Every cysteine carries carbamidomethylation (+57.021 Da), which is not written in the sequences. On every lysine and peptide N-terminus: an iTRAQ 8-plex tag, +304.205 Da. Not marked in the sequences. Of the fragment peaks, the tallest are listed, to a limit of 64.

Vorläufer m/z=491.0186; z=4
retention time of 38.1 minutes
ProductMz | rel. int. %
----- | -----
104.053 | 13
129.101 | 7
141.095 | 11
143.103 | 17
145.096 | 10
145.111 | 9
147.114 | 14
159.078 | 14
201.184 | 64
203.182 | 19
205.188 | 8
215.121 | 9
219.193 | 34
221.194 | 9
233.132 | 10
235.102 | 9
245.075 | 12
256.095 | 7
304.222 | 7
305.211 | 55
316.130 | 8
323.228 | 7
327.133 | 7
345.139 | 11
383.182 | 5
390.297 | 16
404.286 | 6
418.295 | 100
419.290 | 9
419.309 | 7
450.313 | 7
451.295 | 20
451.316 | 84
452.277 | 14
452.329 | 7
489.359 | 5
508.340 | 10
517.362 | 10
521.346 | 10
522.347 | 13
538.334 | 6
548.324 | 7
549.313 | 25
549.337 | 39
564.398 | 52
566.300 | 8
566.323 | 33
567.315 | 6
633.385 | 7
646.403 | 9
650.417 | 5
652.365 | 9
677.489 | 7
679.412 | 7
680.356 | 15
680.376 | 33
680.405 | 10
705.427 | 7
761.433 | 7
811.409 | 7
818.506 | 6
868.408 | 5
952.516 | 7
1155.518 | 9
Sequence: LMMMGTADEIIK - very high, 99%
Precursor mass error: -10.4 ppm; Bond coverage: 7 of 11; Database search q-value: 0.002; Order not shown by the fragments: G5-E9
What each peak is: 418.295 b_1; 451.316 y_1; 305.211 cleaved tag; 564.398 y_2; 549.337 b_2; 680.376 b_3; 390.297 a_1; 452.277 y_5-H2O++; 104.053 immonium M; 345.139 internal GTAD; 521.346 a_2; 811.409 b_4; 677.489 y_3; 567.315 y_8-NH3++

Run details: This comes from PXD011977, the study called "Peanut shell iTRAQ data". The sample comes from Arachis hypogaea. Recorded for this sample: run type: fraction series; material: shell; extract: high-pH reversed-phase peptide fraction; itraq channels: mixed treatment conditions. enzyme=trypsin. What were the spectra measured on? TripleTOF 5600.